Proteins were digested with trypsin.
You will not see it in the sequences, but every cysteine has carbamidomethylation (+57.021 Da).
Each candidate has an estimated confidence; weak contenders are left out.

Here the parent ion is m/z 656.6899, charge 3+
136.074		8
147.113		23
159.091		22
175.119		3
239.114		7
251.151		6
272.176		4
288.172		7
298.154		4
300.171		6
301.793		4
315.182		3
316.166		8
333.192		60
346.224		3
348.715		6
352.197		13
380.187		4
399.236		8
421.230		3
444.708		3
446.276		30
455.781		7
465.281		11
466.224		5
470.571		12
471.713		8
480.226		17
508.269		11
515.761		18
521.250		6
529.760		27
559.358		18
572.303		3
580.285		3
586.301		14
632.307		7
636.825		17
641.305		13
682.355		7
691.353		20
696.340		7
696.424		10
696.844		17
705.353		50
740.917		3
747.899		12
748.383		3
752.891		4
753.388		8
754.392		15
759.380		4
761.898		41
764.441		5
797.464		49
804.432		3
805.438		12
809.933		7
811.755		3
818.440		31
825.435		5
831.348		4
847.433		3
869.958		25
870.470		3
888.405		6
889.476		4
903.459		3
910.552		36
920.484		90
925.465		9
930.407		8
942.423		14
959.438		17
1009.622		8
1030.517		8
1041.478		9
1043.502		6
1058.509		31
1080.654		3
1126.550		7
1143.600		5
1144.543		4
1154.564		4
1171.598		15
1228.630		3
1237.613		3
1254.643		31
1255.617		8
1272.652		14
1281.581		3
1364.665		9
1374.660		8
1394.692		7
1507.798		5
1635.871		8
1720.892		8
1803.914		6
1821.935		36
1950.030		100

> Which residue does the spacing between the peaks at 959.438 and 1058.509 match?
Between the peaks lies a gap of 99.071, matching valine (V), for which the residue mass is 99.068.

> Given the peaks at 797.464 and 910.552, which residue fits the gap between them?
The distance between the peaks is 113.088, which fits the residue mass of leucine or isoleucine (L/I), 113.084.

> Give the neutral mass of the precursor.
With 1.00728 as the proton mass, (m/z − 1.00728) × 3 = 1967.048 Da.

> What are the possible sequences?
KTEERDEAVITHILWK (confident)

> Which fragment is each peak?
y_1 147.113
y_2 333.192
y_3 446.276
y_4 559.358
y_5 696.424
y_5++ 348.715
y_6 797.464
y_6++ 399.236
y_7 910.552
y_7++ 455.781
y_8 1009.622
y_9 1080.654
y_12++ 740.917
y_13++ 805.438
y_14++ 869.958
y_15++ 920.484
b_6++ 380.187
b_7 888.405
b_7++ 444.708
b_8 959.438
b_8++ 480.226
b_9 1058.509
b_9++ 529.760
b_10 1171.598
b_10++ 586.301
b_11 1272.652
b_11++ 636.825
b_12++ 705.353
b_13++ 761.898
b_14 1635.871
b_14++ 818.440
b_15 1821.935
y_2-H2O 315.182
y_2-NH3 316.166
y_14-H2O 1720.892
b_8-NH3 942.423
b_8-NH3++ 471.713
b_9-NH3 1041.478
b_9-NH3++ 521.250
b_10-NH3 1154.564
b_11-H2O 1254.643
b_11-NH3 1255.617
b_12-H2O++ 696.340
b_12-NH3++ 696.844
b_13-H2O++ 752.891
b_13-NH3++ 753.388
b_14-NH3++ 809.933
a_9 1030.517
a_10 1143.600
int. TH 239.114
int. HI 251.151
int. LW-CO 272.176
int. LW 300.171
int. ITH 352.197
int. ITHI 465.281
Imm-W 159.091

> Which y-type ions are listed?
y1, y2, y3, y4, y5, y6, y7, y8, y9, y12, y13, y14 and y15.